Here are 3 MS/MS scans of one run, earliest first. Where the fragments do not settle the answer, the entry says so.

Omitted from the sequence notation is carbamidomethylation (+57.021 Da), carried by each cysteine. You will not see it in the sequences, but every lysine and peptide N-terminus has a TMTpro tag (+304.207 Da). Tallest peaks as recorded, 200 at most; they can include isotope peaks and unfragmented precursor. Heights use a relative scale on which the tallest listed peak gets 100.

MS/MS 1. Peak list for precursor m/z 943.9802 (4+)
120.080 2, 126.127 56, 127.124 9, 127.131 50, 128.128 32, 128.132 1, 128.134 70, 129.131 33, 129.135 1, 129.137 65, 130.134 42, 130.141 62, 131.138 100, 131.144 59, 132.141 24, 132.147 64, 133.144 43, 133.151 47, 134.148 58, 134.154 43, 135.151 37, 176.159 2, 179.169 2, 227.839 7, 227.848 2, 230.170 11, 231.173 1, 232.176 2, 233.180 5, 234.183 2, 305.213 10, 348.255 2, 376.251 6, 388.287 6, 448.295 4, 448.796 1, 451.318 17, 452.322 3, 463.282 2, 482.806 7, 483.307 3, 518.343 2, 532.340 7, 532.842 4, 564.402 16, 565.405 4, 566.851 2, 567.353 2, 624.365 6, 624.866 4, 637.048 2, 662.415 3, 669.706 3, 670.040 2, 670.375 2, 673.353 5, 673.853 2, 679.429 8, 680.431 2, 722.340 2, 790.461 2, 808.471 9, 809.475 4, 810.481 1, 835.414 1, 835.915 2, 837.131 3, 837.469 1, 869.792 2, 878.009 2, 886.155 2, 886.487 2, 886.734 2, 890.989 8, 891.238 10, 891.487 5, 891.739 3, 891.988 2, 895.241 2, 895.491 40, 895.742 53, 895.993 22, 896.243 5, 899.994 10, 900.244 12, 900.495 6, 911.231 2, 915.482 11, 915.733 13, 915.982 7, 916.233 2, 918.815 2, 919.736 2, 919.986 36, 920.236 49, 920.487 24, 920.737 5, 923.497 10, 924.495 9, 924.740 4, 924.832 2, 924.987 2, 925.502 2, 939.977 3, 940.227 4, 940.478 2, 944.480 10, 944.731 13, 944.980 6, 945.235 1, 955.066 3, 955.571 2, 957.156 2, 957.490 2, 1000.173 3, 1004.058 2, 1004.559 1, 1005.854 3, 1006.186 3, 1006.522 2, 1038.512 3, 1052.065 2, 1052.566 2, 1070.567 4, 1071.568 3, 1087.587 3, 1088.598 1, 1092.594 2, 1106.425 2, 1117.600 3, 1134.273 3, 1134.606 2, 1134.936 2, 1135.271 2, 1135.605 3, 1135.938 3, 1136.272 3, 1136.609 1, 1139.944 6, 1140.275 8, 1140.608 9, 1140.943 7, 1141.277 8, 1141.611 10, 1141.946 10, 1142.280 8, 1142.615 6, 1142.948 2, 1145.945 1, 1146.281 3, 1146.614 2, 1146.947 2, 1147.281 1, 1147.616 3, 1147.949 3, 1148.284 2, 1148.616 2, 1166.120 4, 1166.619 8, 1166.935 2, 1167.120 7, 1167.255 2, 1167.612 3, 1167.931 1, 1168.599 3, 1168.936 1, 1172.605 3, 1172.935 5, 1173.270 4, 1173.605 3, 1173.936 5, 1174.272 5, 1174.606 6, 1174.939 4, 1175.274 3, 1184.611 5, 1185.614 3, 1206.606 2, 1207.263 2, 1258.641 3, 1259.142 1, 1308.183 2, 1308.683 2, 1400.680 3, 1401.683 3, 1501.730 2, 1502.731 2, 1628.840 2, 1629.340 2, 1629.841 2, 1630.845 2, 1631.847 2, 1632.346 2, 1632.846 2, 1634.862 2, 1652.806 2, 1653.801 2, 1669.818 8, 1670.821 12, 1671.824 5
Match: ASKS(ph)VS(ph)NGTAKPATSENFDEDLK
Confidence: 70%
Other possibilities: ASKS(ph)VSNGT(ph)AKPATSENFDEDLK [15%]
Positional isomers that this scan does not fully resolve.
From protein: Transmembrane protein 87B (TMEM87B, Q96K49)
Labelled peaks, taking the likeliest candidate: 451.318 = y1, 564.402 = y2, 679.429 = y3, 808.471 = y4, 923.497 = y5, 1070.567 = y6, 1184.611 = y7, 1400.680 = y9, 1501.730 = y10, 1669.818 = y12, 835.414 = y12 2+, 1166.120 = y16 2+, 376.251 = b1, 463.282 = b2, 448.295 = b3 2+, 790.461 = y4-H2O, 1652.806 = y12-NH3, 482.806 = b4-H3PO4 2+, 532.340 = b5-H3PO4 2+, 348.255 = a1, 662.415 = internal-GTAK, 120.080 = F immonium, 305.213 = cleaved tag, 126.127 = reporter, 127.124 = reporter, 127.131 = reporter, 128.128 = reporter, 128.132 = reporter, 128.134 = reporter, 129.131 = reporter, 129.135 = reporter, 129.137 = reporter, 130.134 = reporter, 130.141 = reporter, 131.138 = reporter, 131.144 = reporter, 132.141 = reporter, 132.147 = reporter, 133.144 = reporter, 133.151 = reporter, 134.148 = reporter, 134.154 = reporter, 135.151 = reporter, 448.796 = b3 2+ isotope, 452.322 = y1 isotope, 483.307 = b4-H3PO4 2+ isotope, 532.842 = b5-H3PO4 2+ isotope, 565.405 = y2 isotope, 680.431 = y3 isotope, 809.475 = y4 isotope, 810.481 = y4 2nd isotope, 835.915 = y12 2+ isotope, 924.495 = y5 isotope, 1071.568 = y6 isotope, 1166.619 = y16 2+ isotope, 1167.120 = y16 2+ 2nd isotope, 1167.612 = y16 2+ 3rd isotope, 1185.614 = y7 isotope, 1401.683 = y9 isotope, 1502.731 = y10 isotope, 1653.801 = y12-NH3 isotope, 1670.821 = y12 isotope, 1671.824 = y12 2nd isotope

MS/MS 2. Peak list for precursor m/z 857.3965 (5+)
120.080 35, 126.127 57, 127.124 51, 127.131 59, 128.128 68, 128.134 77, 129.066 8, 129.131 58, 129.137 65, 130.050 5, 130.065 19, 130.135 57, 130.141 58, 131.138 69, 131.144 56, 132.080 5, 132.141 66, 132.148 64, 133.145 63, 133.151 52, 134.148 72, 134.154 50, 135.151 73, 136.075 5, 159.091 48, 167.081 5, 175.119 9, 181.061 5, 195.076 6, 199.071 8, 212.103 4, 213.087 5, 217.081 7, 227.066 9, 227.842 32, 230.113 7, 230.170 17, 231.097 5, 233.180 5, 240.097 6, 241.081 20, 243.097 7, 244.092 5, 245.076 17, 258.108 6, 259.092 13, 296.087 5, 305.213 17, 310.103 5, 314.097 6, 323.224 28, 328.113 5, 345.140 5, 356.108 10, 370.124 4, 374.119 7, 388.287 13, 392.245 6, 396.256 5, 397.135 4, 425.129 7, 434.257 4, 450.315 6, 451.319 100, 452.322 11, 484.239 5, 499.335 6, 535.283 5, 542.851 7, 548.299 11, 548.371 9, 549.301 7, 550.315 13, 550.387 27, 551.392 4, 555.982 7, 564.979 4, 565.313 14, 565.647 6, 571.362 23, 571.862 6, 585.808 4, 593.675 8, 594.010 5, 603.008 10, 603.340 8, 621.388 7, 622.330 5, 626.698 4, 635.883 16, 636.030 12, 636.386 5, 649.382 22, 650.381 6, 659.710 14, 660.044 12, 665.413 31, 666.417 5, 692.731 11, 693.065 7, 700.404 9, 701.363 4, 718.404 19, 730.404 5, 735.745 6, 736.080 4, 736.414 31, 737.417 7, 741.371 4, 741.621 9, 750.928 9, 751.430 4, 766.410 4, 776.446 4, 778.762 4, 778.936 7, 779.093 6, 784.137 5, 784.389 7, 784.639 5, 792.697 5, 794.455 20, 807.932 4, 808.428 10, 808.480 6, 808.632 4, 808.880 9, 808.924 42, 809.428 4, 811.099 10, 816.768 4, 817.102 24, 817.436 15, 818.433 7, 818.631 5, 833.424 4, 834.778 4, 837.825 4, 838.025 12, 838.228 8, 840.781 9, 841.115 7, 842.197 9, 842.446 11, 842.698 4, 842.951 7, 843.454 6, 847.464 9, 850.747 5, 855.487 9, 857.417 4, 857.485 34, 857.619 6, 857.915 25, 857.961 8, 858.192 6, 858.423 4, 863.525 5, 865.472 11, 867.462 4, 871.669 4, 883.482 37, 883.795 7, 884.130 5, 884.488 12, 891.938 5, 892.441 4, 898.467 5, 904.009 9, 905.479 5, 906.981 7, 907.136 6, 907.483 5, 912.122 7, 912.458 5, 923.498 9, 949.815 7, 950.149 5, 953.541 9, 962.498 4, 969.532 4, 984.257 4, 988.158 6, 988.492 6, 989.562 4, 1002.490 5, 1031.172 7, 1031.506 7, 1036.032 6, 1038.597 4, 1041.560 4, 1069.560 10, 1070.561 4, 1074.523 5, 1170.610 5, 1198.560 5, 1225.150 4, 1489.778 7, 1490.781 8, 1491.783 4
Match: STGVSFWTQDSDENEQEQQS(ph)DTEEGSNKK
Confidence: 90%
Other possibilities: STGVSFWTQDS(ph)DENEQEQQSDTEEGSNKK [5%]
Positional isomers that this scan does not fully resolve.
Theoretical neutral mass: 4281.9645 Da
Bond coverage: 15 of 28
From protein: Protein phosphatase 1 regulatory subunit 12A (PPP1R12A, O14974)
Labelled peaks, taking the likeliest candidate: 451.319 = y1, 499.335 = y3 2+, 542.851 = y4 2+, 571.362 = y5 2+, 635.883 = y6 2+, 700.404 = y7 2+, 750.928 = y8 2+, 891.938 = y10 2+, 392.245 = b1, 550.315 = b3, 649.382 = b4, 736.414 = b5, 883.482 = b6, 1069.560 = b7, 1170.610 = b8, 906.981 = y11-H3PO4 2+, 718.404 = b5-H2O, 865.472 = b6-H2O, 621.388 = a4, 855.487 = a6, 1041.560 = a7, 345.140 = internal-TQD, 120.080 = F immonium, 159.091 = W immonium, 305.213 = cleaved tag, 126.127 = reporter, 127.124 = reporter, 127.131 = reporter, 128.128 = reporter, 128.134 = reporter, 129.131 = reporter, 129.137 = reporter, 130.135 = reporter, 130.141 = reporter, 131.138 = reporter, 131.144 = reporter, 132.141 = reporter, 132.148 = reporter, 133.145 = reporter, 133.151 = reporter, 134.148 = reporter, 134.154 = reporter, 135.151 = reporter, 452.322 = y1 isotope, 571.862 = y5 2+ isotope, 636.386 = y6 2+ isotope, 650.381 = b4 isotope, 737.417 = b5 isotope, 751.430 = y8 2+ isotope, 884.488 = b6 isotope, 892.441 = y10 2+ isotope, 907.483 = y11-H3PO4 2+ isotope, 1070.561 = b7 isotope

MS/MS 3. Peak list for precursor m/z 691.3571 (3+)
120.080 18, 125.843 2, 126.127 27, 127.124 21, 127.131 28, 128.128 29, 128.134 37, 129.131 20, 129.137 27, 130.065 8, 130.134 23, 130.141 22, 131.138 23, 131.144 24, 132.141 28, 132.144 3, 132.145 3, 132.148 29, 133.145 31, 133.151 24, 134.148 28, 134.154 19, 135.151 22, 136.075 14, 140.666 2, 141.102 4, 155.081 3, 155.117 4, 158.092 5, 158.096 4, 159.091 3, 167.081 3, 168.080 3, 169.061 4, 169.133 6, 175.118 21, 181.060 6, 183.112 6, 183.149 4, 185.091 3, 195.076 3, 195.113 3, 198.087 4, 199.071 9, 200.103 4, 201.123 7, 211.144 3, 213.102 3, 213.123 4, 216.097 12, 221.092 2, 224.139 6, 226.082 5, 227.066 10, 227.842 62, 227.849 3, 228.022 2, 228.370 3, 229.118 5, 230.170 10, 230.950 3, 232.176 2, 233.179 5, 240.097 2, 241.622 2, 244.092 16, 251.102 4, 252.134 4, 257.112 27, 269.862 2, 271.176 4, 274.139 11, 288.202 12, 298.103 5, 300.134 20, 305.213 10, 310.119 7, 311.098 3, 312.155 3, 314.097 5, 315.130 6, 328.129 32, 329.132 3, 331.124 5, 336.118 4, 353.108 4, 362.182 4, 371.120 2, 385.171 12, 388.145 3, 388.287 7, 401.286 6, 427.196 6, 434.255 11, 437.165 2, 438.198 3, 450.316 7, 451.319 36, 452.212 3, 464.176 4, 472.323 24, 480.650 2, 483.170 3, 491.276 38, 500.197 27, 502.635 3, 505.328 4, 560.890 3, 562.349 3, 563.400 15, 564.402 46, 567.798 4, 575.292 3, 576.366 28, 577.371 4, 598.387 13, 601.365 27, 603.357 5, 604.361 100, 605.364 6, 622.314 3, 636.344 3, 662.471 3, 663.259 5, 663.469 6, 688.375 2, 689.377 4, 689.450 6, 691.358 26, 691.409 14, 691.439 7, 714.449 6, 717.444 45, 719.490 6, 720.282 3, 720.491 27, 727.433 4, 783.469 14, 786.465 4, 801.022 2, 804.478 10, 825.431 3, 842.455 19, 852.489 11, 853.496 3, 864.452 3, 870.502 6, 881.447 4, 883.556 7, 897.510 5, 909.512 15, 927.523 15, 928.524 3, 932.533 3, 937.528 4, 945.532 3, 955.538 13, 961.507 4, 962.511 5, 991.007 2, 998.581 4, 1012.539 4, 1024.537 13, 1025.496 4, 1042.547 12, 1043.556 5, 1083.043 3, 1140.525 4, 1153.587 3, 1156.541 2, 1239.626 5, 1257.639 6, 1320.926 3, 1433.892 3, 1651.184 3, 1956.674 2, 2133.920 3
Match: EGLISQDGSS(ph)LEALLR
Confidence: 98%
Theoretical neutral mass: 2071.0523 Da
Bond coverage: 14 of 15
From protein: Zinc finger protein ubi-d4 (DPF2, Q92785)
Labelled peaks: 175.118 = y1, 288.202 = y2, 401.286 = y3, 472.323 = y4, 601.365 = y5, 714.449 = y6, 881.447 = y7, 1025.496 = y9, 1140.525 = y10, 434.255 = b1, 491.276 = b2, 604.361 = b3, 717.444 = b4, 804.478 = b5, 932.533 = b6, 158.092 = y1-NH3, 271.176 = y2-NH3, 783.469 = y7-H3PO4, 870.502 = y8-H3PO4, 927.523 = y9-H3PO4, 1042.547 = y10-H3PO4, 1257.639 = y12-H3PO4, 786.465 = b5-H2O, 576.366 = a3, 689.450 = a4, 691.358 = precursor 3+, 331.124 = internal-SQD, 388.145 = internal-SQDG, 305.213 = cleaved tag, 126.127 = reporter, 127.124 = reporter, 127.131 = reporter, 128.128 = reporter, 128.134 = reporter, 129.131 = reporter, 129.137 = reporter, 130.134 = reporter, 130.141 = reporter, 131.138 = reporter, 131.144 = reporter, 132.141 = reporter, 132.144 = reporter, 132.145 = reporter, 132.148 = reporter, 133.145 = reporter, 133.151 = reporter, 134.148 = reporter, 134.154 = reporter, 135.151 = reporter, 577.371 = a3 isotope, 605.364 = b3 isotope, 928.524 = y9-H3PO4 isotope, 1043.556 = y10-H3PO4 isotope

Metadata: Sample origin: Homo sapiens. The study identifies TBK1 phosphorylation targets linked to ALS/FTD by comparing isogenic induced pluripotent stem cell lines with different TBK1 genotypes, both as proliferating stem cells and as induced excitatory neurons. Samples were multiplexed with TMTpro 18-plex labels and analysed by phosphoproteomics normalised to protein abundance. The sample: method: TMTpro 18-plex, Orbitrap HCD MS2. Peptides were generated by digestion with trypsin. Frag. method: HCD.